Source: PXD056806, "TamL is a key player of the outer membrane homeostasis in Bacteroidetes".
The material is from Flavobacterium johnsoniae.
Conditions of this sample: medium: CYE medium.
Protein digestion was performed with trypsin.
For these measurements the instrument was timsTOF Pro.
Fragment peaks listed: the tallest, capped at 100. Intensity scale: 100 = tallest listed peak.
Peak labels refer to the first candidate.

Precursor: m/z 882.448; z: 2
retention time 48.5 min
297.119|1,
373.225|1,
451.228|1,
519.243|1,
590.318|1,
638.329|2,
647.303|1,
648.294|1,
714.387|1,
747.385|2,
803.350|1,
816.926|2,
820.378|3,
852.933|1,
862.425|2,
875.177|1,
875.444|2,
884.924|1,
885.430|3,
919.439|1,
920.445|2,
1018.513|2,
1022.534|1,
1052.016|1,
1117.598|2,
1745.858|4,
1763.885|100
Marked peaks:
ion	m/z
y5	590.318
y7 +DD	820.378
y8 +V	919.439
y9 +V	1018.513
y10 +V	1117.598
y14(2+)	816.926
b3 +MKL	373.225
b5 +NC[Carbamidomethyl]	647.303
y7-NH3	803.350
y8-H2O(2+)	451.228
parent	1763.885
Hits:
1) MKLNC[Carbamidomethyl]VVVDDSSIQR 90%
Mods: carbamidomethylation on C5
Molecular formula: C72H126N22O25S2
Theoretical neutral mass: 1762.8706 Da
Intensity explained: 81%
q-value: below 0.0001
Organism: Flavobacterium johnsoniae
Order taken from the database: K2-L3, N4-C5, S11-R15